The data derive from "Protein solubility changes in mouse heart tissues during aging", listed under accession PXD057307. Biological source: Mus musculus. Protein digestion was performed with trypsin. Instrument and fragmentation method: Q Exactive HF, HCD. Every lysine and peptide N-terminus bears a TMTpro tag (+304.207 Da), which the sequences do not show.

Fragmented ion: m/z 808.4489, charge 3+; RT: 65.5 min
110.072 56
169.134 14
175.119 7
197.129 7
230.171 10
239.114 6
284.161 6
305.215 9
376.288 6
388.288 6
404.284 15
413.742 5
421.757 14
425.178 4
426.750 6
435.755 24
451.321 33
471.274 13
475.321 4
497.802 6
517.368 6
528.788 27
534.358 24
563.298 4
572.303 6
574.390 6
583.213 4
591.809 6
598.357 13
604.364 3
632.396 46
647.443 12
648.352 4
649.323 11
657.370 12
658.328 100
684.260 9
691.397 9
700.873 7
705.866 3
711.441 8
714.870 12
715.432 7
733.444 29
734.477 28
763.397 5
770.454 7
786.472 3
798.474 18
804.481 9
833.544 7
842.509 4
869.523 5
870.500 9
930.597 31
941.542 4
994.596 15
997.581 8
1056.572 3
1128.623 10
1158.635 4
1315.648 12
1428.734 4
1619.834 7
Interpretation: VLDTHADSGDLPVSLM[+15.9949]K selected as M+1
ID confidence: 90%
PTMs: oxidation on M16; Elemental formula: C93[13C]14H178N22[15N]4O34S; Theoretical neutral mass: 2421.3071 Da; Bonds covered: 15 of 16; Observed mass: 2422.325 Da (M+1 peak); Order not shown by the fragments: G9-D10
Peak identities:
mz,ion
658.33,b10++
110.07,imm(H)
632.40,b3
451.32,y1
930.60,y6-CH4SO
733.44,b4
734.48,y4-CH4SO
528.79,b7++
534.36,y2-CH4SO
435.76,b5++
798.47,y4
994.60,y6
404.28,b1
169.13,internal PV-CO
471.27,b6++
598.36,y2
714.87,b11++
1315.65,b10
647.44,y3-CH4SO
649.32,b10-H2O++
305.22,tag ion
870.50,b5
711.44,y3
197.13,internal PV
833.54,y5-CH4SO
715.43,b4-H2O
572.30,b8++
591.81,b9-H2O++
376.29,a1
284.16,internal PVS
497.80,y6++
426.75,b5-H2O++
517.37,b2
239.11,internal TH
763.40,b12++
563.30,b8-H2O++
425.18,internal DTHA
1428.73,b11
941.54,b6
842.51,a5
1056.57,b7
705.87,b11-H2O++
Apparently also in the isolation window: EGLSIPEGAHMQVLPSGQLR, charge 3, m/z 808.44; its peaks: y1 175.12, b3 604.36, y6 657.37, b4 691.40, y7 770.45, b5 804.48, y8 869.52, y9 997.58, y10 1128.62, b9 1158.64, y15 1619.83